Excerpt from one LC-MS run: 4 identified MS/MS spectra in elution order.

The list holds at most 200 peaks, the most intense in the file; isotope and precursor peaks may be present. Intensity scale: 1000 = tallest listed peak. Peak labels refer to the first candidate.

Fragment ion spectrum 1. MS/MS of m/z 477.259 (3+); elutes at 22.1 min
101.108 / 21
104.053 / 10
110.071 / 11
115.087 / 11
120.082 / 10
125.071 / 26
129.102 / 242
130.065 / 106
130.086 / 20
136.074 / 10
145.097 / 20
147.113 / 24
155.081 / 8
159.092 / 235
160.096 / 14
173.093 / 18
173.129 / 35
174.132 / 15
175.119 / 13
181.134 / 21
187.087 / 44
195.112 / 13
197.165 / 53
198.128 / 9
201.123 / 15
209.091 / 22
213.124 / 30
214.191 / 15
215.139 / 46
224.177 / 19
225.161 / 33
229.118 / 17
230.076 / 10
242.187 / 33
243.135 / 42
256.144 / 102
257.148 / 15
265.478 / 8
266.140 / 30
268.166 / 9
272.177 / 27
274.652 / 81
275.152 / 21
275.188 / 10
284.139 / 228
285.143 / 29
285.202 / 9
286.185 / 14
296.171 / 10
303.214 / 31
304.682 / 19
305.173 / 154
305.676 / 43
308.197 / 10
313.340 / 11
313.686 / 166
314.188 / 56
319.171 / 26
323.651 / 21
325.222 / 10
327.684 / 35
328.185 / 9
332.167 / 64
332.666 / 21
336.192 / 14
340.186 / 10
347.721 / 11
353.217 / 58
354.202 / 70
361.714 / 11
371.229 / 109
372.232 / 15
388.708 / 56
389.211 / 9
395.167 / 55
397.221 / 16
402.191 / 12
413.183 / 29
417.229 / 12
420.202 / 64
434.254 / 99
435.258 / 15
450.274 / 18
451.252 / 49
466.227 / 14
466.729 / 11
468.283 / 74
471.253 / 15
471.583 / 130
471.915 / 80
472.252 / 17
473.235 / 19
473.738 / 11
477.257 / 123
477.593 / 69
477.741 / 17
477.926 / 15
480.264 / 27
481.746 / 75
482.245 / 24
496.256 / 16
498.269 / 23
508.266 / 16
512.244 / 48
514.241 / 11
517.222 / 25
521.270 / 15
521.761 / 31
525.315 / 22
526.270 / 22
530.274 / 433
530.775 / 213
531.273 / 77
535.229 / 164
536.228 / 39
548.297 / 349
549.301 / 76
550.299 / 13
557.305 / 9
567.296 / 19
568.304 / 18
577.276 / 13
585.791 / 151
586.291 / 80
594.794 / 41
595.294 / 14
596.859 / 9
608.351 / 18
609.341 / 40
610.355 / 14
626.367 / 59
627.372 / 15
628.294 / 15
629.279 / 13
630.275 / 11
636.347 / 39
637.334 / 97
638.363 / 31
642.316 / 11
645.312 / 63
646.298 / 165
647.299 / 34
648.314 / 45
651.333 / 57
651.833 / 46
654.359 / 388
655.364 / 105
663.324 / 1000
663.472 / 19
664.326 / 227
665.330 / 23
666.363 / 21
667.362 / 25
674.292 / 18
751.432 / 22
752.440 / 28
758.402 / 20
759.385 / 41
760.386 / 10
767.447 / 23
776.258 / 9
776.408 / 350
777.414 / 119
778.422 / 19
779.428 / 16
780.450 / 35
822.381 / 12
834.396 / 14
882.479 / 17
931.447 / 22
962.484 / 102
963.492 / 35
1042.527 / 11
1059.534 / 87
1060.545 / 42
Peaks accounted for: 101.108: a1+, 104.053: imm(M), 129.102: y1-H2O+, 130.086: y1-NH3+, 147.113: y1+, 159.092: imm(W), 160.096: imm(W) isotope, 201.123: int(ID-CO), 214.191: a2+, 215.139: int(LE-CO), 224.177: b2-H2O+, 225.161: b2-NH3+, 229.118: int(ID), 230.076: int(DN), 242.187: b2+, 243.135: int(LE), 256.144: int(PW-CO), 257.148: int(PW-CO) isotope, 266.140: y4-NH3++, 274.652: y4++, 275.152: y4++ isotope, 284.139: int(PW), 285.143: int(PW) isotope, 285.202: y2-H2O+, 286.185: y2-NH3+, 303.214: y2+, 319.171: b5-NH3++, 323.651: y5-NH3++, 327.684: b5++, 328.185: b5++ isotope, 332.167: y5++, 332.666: y5++ isotope, 340.186: int(LEP), 353.217: b3-H2O+, 354.202: b3-NH3+, 371.229: b3+, 372.232: b3+ isotope, 388.708: y6++, 389.211: y6++ isotope, 397.221: int(PWI), 402.191: int(NMR), 413.183: int(EPW), 417.229: y3-NH3+, 434.254: y3+, 435.258: y3+ isotope, 450.274: b4-H2O+, 451.252: b4-NH3+, 468.283: b4+, 471.253: precursor-H2O+++, 471.583: precursor-NH3+++, 471.915: precursor-NH3+++ isotope, 472.252: precursor-NH3+++ 2nd isotope, 473.235: y7-NH3++, 473.738: y7-NH3++ isotope, 477.257: precursor+++, 477.593: precursor+++ isotope, 477.926: precursor+++ 2nd isotope, 481.746: y7++, 482.245: y7++ isotope, 517.222: int(DNMR), 521.270: y8-H2O++, 521.761: y8-NH3++, 526.270: int(LEPW), 530.274: y8++, 530.775: y8++ isotope, 531.273: y8++ 2nd isotope, 548.297: y4+, 549.301: y4+ isotope, 585.791: y9-H2O++, 586.291: y9-H2O++ isotope, 594.794: y9++, 595.294: y9++ isotope, 626.367: a5+, 627.372: a5+ isotope, 636.347: b5-H2O+, 637.334: b5-NH3+, 645.312: y5-H2O+, 646.298: y5-NH3+, 647.299: y5-NH3+ isotope, 651.333: y10++, 651.833: y10++ isotope, 654.359: b5+, 655.364: b5+ isotope, 663.324: y5+, 664.326: y5+ isotope, 665.330: y5+ 2nd isotope, 758.402: y6-H2O+, 759.385: y6-NH3+, 760.386: y6-NH3+ isotope, 767.447: b6+, 776.408: y6+, 777.414: y6+ isotope, 778.422: y6+ 2nd isotope, 779.428: y6+ 3rd isotope, 882.479: b7+, 962.484: y7+, 963.492: y7+ isotope, 1059.534: y8+, 1060.545: y8+ isotope
Ranking: {"KLEPWIDNMRK": "99%"}
Monoisotopic mass: 1428.7548 Da | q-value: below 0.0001 | From protein: Thioredoxin domain (Amuc_1841, B2UN47) | Residues the ladder does not order: none

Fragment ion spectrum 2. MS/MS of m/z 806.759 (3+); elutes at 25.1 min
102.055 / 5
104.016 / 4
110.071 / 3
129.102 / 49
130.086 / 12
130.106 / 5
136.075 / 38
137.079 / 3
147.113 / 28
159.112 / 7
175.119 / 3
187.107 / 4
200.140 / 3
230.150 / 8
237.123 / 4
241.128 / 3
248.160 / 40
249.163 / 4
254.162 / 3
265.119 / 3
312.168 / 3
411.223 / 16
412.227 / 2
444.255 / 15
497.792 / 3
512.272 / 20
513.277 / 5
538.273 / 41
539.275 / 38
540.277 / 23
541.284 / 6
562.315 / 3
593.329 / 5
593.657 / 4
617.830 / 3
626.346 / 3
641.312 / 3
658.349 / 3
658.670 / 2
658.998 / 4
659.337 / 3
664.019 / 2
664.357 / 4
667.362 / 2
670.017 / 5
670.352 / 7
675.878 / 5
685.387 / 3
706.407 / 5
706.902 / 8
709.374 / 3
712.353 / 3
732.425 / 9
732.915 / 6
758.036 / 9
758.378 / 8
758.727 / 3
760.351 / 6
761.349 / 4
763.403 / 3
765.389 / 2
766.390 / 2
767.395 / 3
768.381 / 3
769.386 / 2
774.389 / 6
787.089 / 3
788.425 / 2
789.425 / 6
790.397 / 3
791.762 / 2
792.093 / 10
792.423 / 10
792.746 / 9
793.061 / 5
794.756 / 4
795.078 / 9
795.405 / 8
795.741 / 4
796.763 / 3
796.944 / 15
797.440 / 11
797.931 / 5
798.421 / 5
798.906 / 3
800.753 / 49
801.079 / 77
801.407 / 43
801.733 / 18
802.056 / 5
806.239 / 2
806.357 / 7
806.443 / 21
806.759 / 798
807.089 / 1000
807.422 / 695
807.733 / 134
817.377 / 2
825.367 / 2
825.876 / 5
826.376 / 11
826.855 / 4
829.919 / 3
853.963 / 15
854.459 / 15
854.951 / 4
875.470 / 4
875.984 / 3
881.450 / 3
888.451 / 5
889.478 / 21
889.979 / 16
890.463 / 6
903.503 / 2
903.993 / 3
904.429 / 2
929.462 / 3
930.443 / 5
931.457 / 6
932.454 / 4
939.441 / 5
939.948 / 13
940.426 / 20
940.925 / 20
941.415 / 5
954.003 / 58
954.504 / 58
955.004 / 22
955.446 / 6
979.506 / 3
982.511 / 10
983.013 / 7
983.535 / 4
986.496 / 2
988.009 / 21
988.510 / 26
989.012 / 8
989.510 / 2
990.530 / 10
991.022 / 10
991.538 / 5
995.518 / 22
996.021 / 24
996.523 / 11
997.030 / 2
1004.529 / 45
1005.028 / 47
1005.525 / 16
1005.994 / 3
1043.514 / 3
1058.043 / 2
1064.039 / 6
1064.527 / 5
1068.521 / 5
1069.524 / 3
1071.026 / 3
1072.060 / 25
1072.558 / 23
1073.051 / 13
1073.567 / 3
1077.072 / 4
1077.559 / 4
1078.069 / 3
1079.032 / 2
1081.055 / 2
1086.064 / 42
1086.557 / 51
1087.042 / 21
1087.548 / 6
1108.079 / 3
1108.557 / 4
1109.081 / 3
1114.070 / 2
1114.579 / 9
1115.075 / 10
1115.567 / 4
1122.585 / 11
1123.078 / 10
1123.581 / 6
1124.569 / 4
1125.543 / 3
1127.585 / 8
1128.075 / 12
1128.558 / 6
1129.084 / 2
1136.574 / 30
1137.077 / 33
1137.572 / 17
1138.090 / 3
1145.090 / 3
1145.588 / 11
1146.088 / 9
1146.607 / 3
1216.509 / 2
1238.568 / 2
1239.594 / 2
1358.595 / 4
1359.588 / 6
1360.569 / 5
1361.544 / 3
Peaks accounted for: 102.055: imm(E), 129.102: y1-H2O+, 130.086: y1-NH3+, 130.106: y1-H2O+ isotope, 136.075: imm(Y), 137.079: imm(Y) isotope, 147.113: y1+, 159.112: a2+, 187.107: b2+, 230.150: y2-H2O+, 237.123: int(TY-CO), 248.160: y2+, 249.163: y2+ isotope, 254.162: int(RP), 265.119: int(TY), 411.223: y3+, 412.227: y3+ isotope, 444.255: b4+, 497.792: b9++, 512.272: y4+, 513.277: int(REQV), 562.315: b10++, 617.830: b11-NH3++, 626.346: b11++, 641.312: y5+, 667.362: b12-NH3++, 675.878: b12++, 712.353: y6+, 732.425: b13++, 788.425: b14-NH3++, 796.944: b14++, 797.440: b14++ isotope, 800.753: precursor-H2O+++, 806.759: precursor+++, 807.089: precursor+++ isotope, 807.422: precursor+++ 2nd isotope, 853.963: b15++, 854.459: b15++ isotope, 889.478: b16++, 889.979: b16++ isotope, 954.003: b17++, 954.504: b17++ isotope, 955.004: b17++ 2nd isotope, 979.506: y17-NH3++, 988.009: y17++, 988.510: y17++ isotope, 989.012: y17++ 2nd isotope, 989.510: y17++ 3rd isotope, 995.518: b18-H2O++, 996.021: b18-H2O++ isotope, 996.523: b18-H2O++ 2nd isotope, 997.030: b18-H2O++ 3rd isotope, 1004.529: b18++, 1005.028: b18++ isotope, 1005.525: b18++ 2nd isotope, 1068.521: y9+, 1069.524: y9+ isotope, 1086.064: b19++, 1086.557: b19++ isotope, 1108.079: y19-NH3++, 1127.585: b20-H2O++, 1128.075: b20-NH3++, 1136.574: b20++, 1137.077: b20++ isotope, 1137.572: b20++ 2nd isotope
Ranking: {"SVTRPPLSREQVLENAETYTK": "99%"}
Monoisotopic mass: 2417.2551 Da | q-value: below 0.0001 | From protein: Tyrosine--tRNA ligase (Amuc_0140, B2ULU0) | Residues the ladder does not order: S1-V2, T3-R4, P5-R9

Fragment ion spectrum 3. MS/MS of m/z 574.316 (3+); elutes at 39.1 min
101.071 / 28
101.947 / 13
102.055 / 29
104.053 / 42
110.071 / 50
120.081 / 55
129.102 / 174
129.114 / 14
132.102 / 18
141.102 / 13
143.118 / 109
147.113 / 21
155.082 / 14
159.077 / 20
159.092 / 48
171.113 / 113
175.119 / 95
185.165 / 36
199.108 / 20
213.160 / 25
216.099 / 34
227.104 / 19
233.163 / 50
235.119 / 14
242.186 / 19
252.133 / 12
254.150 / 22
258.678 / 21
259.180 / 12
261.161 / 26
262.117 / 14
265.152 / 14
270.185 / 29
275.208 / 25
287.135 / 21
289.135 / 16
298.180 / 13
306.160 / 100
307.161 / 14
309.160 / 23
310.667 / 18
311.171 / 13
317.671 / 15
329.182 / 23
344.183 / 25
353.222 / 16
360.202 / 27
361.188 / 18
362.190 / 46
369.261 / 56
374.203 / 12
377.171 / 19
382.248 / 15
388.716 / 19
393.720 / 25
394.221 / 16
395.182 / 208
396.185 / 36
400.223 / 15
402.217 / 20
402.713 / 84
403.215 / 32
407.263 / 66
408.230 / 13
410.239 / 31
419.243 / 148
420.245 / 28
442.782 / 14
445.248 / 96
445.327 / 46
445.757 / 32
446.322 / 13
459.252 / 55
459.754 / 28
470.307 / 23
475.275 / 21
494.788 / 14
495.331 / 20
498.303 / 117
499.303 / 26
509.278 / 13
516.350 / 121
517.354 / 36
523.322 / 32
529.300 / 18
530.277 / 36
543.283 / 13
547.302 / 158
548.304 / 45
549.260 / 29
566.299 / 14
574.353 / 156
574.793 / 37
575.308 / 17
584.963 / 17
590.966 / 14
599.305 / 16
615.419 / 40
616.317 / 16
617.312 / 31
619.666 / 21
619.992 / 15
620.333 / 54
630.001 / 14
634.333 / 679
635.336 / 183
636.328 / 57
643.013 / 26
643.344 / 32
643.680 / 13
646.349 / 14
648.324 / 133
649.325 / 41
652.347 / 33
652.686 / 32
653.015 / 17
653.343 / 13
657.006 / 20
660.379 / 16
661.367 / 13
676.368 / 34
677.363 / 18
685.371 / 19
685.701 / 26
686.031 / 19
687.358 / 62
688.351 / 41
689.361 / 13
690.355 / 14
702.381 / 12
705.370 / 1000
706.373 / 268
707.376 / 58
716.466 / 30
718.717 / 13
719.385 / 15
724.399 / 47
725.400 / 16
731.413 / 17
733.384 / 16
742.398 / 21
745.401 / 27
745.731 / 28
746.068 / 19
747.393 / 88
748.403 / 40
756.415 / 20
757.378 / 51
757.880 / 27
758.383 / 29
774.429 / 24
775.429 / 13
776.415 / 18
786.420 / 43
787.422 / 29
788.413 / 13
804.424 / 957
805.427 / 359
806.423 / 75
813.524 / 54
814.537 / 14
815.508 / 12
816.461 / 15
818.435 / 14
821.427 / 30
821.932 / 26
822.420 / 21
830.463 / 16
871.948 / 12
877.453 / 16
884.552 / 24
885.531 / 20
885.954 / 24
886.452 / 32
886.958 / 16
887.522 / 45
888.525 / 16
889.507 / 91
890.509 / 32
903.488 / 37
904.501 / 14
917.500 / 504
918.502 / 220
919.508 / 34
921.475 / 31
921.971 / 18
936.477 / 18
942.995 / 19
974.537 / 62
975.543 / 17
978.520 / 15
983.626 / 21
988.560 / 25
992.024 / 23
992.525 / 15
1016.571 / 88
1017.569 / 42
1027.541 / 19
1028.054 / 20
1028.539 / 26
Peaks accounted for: 101.071: imm(Q), 104.053: imm(M), 110.071: imm(H), 129.114: imm(R), 143.118: int(GI-CO), 155.082: int(PG), 159.077: int(AS), 159.092: imm(W), 171.113: int(GI), 175.119: y1+, 185.165: int(IV-CO), 213.160: int(IV), 216.099: int(SQ), 235.119: int(HP), 254.150: int(PGV), 287.135: int(ASQ), 289.135: y2-NH3+, 306.160: y2+, 307.161: y2+ isotope, 309.160: y5-NH3++, 311.171: int(SQL-H2O), 317.671: y5++, 329.182: int(SQL), 344.183: y6-H2O++, 374.203: b7++, 377.171: b3-H2O+, 393.720: y7-H2O++, 394.221: y7-H2O++ isotope, 395.182: b3+, 396.185: b3+ isotope, 402.217: y3-NH3+, 402.713: b8++, 403.215: b8++ isotope, 410.239: int(PGVVG), 419.243: y3+, 420.245: y3+ isotope, 459.252: b9++, 459.754: b9++ isotope, 523.322: int(PGVVGI), 530.277: y4-NH3+, 547.302: y4+, 548.304: y4+ isotope, 549.260: b5+, 616.317: y5-H2O+, 617.312: y5-NH3+, 620.333: a6+, 634.333: y5+, 635.336: y5+ isotope, 648.324: b6+, 649.325: b6+ isotope, 687.358: y6-H2O+, 705.370: y6+, 706.373: y6+ isotope, 707.376: y6+ 2nd isotope, 747.393: b7+, 748.403: b7+ isotope, 889.507: a9+, 890.509: a9+ isotope, 917.500: b9+, 918.502: b9+ isotope, 919.508: b9+ 2nd isotope, 974.537: y9+, 975.543: y9+ isotope, 1016.571: b10+, 1017.569: b10+ isotope
Ranking: {"AWHPGVVGIVASQLMR": "99%"}
Monoisotopic mass: 1719.9243 Da | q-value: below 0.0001 | From protein: Single-stranded-DNA-specific exonuclease RecJ (Amuc_0051, B2ULA8) | Residues the ladder does not order: A1-H3, P4-G5
Likely interfering peptide: FLLDKGAASLL [z=2] - 132.102: y1+, 261.161: b2+, 774.429: y8+, 816.461: b8+, 887.522: y9+, 903.488: b9+

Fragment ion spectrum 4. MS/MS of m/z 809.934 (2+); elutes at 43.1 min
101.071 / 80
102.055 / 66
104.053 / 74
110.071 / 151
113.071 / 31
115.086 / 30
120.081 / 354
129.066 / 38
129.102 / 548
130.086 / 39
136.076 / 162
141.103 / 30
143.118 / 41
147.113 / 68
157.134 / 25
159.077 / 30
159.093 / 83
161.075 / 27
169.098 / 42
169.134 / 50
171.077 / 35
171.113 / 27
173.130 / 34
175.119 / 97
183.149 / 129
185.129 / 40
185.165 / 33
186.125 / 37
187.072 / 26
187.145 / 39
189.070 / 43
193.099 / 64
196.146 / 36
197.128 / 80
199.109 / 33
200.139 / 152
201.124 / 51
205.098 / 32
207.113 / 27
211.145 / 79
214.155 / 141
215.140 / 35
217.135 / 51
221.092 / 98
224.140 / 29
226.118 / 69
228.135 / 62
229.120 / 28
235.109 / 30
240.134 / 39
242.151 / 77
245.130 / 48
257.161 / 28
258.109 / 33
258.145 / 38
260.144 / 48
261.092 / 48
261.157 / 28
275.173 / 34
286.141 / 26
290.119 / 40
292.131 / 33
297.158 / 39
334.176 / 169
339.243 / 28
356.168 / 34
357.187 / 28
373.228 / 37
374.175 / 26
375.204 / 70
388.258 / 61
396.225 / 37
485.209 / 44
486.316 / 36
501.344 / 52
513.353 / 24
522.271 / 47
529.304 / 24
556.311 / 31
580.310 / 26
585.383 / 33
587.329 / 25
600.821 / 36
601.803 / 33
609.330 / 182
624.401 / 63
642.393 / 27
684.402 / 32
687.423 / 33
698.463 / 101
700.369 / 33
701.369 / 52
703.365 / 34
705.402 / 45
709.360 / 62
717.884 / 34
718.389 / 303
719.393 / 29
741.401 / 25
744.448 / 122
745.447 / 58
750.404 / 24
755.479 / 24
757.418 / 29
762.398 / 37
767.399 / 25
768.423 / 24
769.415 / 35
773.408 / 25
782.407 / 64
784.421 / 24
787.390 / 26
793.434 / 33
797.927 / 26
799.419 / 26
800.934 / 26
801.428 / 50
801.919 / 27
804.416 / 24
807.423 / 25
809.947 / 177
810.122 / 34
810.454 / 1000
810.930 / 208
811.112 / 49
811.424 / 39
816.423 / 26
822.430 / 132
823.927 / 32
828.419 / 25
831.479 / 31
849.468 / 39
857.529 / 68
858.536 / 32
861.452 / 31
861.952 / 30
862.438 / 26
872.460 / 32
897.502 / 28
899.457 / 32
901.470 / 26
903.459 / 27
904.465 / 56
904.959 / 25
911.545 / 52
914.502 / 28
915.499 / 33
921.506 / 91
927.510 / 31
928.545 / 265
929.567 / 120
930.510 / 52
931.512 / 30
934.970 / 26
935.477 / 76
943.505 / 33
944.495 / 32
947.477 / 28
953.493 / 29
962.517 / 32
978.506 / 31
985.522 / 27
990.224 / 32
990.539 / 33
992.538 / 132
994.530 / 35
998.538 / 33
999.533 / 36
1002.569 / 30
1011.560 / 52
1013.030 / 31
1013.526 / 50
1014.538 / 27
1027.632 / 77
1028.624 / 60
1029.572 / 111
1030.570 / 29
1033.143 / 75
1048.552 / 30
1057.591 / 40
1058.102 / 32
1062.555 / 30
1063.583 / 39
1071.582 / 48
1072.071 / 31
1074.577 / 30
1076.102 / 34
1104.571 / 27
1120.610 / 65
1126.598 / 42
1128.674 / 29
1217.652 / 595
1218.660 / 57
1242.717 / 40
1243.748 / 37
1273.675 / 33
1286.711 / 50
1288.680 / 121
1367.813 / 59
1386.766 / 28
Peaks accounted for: 101.071: imm(Q), 104.053: imm(M), 129.102: y1-H2O+, 130.086: y1-NH3+, 147.113: y1+, 159.093: imm(W), 161.075: a2+, 189.070: b2+, 257.161: y2-H2O+, 258.145: y2-NH3+, 275.173: y2+, 290.119: b3+, 388.258: y3+, 501.344: y4+, 687.423: y5+, 744.448: y6+, 745.447: y6+ isotope, 800.934: precursor-H2O++, 801.428: precursor-NH3++, 857.529: y7+, 858.536: y7+ isotope, 911.545: y8-NH3+, 1027.632: y9+, 1242.717: y11+
Ranking: {"GMTSSQVALGWLLQK": "90%"}
Monoisotopic mass: 1617.8549 Da | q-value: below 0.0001 | From protein: Aldo/keto reductase (Amuc_1160, B2URA0) | Residues the ladder does not order: G1-M2, S5-Q6, V7-A8

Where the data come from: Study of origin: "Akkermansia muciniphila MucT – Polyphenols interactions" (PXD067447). Organism: Akkermansia muciniphila ATCC BAA-835. Conditions of this sample: strain: MucT (ATCC BAA-835); material: cells; medium: basal medium; treatment: vehicle control; time: 21 h. Digestion protease: trypsin. These are HCD spectra acquired on Orbitrap Exploris 480.